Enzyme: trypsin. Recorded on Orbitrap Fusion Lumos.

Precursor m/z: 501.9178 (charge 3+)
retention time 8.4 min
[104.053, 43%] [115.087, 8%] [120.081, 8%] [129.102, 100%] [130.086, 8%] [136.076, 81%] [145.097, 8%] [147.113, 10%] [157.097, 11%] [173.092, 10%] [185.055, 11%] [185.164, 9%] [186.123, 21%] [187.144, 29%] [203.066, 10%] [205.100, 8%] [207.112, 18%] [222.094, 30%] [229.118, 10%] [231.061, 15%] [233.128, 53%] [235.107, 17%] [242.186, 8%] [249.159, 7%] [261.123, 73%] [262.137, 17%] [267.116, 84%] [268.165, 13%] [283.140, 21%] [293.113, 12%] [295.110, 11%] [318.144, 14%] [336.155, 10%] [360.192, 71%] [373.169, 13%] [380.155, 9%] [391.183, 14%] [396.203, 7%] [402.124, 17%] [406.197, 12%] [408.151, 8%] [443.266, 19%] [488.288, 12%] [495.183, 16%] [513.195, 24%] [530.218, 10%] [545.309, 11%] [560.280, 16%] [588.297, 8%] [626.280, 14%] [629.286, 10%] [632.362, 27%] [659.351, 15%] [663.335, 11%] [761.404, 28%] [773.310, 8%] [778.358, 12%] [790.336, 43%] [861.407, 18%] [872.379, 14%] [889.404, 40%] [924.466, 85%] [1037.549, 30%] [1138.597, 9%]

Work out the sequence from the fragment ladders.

The precursor, m/z 501.9178 with charge state 3+, has neutral mass 1502.732 Da.

From the C-terminus, the y series, with water plus one proton (19.018) as its origin:
y1 147.113: +128.095 = K
y2 262.137: +115.024 = D
y3 391.183: +129.046 = E
y5 632.362: +241.179 = perhaps K + L/I (order unknown)
y6 761.404: +129.042 = E
y7 924.466: +163.062 = Y
y8 1037.549: +113.083 = L/I
y9 1138.597: +101.048 = T
Gap between the last y ion and the whole peptide (MH+): 365.14 = an unread stretch

b ladder from the N-terminus, baseline proton = 1.007:
b2 295.110: +294.103 = perhaps F + M(+15.99), or M + Y (order unknown)
b ion 872.379: +577.269 = an unread stretch

Given the precursor mass, the b ion at 295.110 and the y ion at 1138.597 break bonds that are 71.04 apart: A

From these steps alone: {294.103}ATLYE{241.179}EDK. Mass does not tell L from I, so L stands for either.

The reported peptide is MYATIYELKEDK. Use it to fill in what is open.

294.103 = MY (calculated 294.104)
241.179 = LK (calculated 241.179)
Whole peptide: calculated 1502.733 Da, measured 1502.732.

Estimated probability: 99%
Assigned peaks: 104.053 (imm. M), 129.102 (y1-H2O), 130.086 (y1-NH3), 136.076 (imm. Y), 147.113 (y1), 262.137 (y2), 267.116 (a2), 295.110 (b2), 318.144 (internal YAT-H2O), 336.155 (internal YAT), 373.169 (y3-H2O), 391.183 (y3), 406.197 (internal IYE), 632.362 (y5), 761.404 (y6), 872.379 (b7), 924.466 (y7), 1037.549 (y8), 1138.597 (y9)